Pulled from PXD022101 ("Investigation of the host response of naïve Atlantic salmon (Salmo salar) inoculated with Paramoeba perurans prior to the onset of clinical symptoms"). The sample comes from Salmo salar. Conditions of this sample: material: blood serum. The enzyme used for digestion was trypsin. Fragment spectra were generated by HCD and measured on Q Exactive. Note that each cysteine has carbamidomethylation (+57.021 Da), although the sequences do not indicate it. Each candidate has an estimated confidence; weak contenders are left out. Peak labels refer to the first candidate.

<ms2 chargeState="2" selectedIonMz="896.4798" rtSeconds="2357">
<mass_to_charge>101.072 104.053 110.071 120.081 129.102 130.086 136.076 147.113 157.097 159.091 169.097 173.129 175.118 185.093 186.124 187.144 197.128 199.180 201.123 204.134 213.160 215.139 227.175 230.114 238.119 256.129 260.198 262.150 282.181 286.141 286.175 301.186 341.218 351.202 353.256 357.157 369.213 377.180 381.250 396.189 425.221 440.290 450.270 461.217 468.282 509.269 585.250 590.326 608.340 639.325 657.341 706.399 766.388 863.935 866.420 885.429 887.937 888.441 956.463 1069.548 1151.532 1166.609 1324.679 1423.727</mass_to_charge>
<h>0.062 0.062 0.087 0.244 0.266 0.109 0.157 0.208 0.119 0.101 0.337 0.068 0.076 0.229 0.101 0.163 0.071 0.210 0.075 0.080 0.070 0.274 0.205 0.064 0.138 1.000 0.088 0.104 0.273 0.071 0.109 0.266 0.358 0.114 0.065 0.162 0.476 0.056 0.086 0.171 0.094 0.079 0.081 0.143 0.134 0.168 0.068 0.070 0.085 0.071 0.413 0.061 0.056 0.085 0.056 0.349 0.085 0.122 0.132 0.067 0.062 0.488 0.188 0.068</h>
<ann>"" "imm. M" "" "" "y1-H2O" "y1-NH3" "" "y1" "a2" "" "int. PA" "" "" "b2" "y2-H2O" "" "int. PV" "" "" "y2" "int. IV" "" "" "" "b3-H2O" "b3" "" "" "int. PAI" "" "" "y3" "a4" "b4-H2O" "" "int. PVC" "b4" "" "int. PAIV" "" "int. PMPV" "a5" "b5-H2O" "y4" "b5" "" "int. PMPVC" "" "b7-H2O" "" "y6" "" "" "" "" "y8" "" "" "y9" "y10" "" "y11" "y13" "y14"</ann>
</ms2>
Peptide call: SPAIVSAPLAPMPVCPGK
Assignment confidence: 0.99
Close rivals: -
Chemical formula: C80H134N20O22S2
Calculated monoisotopic mass: 1790.9423 Da
Organism: Salmo salar
Specificity: one end was not made by the enzyme